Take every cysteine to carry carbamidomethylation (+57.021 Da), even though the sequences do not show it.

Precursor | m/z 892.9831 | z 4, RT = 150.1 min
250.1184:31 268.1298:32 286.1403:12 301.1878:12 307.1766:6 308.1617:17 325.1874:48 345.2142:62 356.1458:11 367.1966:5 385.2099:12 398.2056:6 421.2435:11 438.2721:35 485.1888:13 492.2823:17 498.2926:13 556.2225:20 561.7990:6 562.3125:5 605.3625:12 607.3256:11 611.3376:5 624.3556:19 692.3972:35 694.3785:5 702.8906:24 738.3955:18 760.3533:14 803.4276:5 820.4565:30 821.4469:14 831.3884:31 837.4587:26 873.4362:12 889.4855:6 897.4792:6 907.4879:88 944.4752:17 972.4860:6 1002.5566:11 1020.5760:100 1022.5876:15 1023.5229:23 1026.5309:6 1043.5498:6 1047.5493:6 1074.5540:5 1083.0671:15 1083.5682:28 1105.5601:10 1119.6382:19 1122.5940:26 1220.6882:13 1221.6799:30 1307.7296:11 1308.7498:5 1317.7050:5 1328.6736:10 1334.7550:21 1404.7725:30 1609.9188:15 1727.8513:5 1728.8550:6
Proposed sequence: NPILWNVADVVIKFPEEEAPSTVLSQSLFTPK 0.99
Mods: none; Chemical formula: C166H258N38O49; Theoretical neutral mass: 3567.8865 Da; Error: +4.7 ppm; Share of listed intensity explained: 78%; Bonds covered: 22 of 31; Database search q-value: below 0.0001; Source protein: Dolichyl-diphosphooligosaccharide--protein glycosyltransferase subunit 2 (Rpn2, Q9DBG6); Position in protein: 492-523; Stretches of unproven order: N1-I3, A8-D9, K13-F14, P15-E18, T30-K32
Labelled peaks: 286.1403 int VAD, 307.1766 b3-H2O, 308.1617 b3-NH3, 325.1874 b3, 345.2142 y3, 356.1458 int PEE, 385.2099 int VADV, 421.2435 b4-NH3, 438.2721 b4, 485.1888 int PEEE, 492.2823 y4, 498.2926 int PSTVL, 556.2225 int PEEEA, 605.3625 y5, 607.3256 b5-NH3, 624.3556 b5, 692.3972 y6, 694.3785 y13-NH3²⁺, 702.8906 y13²⁺, 738.3955 b6, 803.4276 y7-NH3, 820.4565 y7, 837.4587 b7, 889.4855 y8-H2O, 907.4879 y8, 1002.5566 y9-H2O, 1020.5760 y9, 1023.5229 b9, 1047.5493 b18²⁺, 1074.5540 b19-NH3²⁺, 1083.0671 b19²⁺, 1083.5682 b19²⁺ iso1, 1105.5601 b10-NH3, 1119.6382 y10, 1122.5940 b10, 1220.6882 y11, 1221.6799 b11, 1307.7296 y12, 1317.7050 b12-NH3, 1334.7550 b12, 1404.7725 y13, 1609.9188 b14

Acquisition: The sample analysed here came from Mus musculus. Experimental condition: strain: RENCA; tumor type: renal cancer; extract: membrane-enriched fraction. Proteolysis: trypsin. These are HCD spectra acquired on Q Exactive.